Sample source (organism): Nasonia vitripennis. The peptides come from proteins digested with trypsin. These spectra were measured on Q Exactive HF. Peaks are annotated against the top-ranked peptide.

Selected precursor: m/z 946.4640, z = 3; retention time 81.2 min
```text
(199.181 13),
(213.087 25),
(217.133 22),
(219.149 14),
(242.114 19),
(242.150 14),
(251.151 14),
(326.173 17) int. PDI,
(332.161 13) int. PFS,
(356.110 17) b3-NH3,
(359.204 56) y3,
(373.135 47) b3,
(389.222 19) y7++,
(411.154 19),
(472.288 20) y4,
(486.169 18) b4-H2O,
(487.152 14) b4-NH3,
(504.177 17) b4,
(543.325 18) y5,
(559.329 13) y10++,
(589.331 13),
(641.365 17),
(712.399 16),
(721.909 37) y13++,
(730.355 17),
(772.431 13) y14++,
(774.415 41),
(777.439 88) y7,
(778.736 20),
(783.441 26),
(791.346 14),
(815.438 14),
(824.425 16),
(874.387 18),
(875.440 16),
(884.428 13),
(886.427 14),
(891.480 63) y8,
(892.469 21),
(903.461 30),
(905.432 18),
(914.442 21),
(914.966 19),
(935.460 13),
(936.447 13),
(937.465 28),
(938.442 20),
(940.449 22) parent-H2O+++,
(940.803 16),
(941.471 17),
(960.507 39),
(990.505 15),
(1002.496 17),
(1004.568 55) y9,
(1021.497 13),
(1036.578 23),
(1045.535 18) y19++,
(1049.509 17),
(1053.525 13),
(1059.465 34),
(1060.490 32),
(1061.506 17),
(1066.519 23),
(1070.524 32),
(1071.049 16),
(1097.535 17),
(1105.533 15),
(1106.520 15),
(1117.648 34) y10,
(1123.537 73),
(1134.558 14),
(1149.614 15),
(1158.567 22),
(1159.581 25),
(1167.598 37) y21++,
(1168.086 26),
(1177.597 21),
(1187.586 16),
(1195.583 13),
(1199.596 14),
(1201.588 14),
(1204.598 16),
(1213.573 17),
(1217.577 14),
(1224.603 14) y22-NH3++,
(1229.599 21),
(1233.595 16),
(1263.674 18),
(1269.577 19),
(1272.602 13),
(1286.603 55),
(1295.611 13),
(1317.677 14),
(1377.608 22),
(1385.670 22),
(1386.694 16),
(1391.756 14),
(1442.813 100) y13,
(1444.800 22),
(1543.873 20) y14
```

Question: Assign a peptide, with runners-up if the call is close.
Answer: QEDMPFSC[Carbamidomethyl]EGLTPDIIINPHAIPSR (90%)

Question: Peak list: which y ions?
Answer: y3, y4, y5, y7, y8, y9, y10, y13, y14, y19 and y21.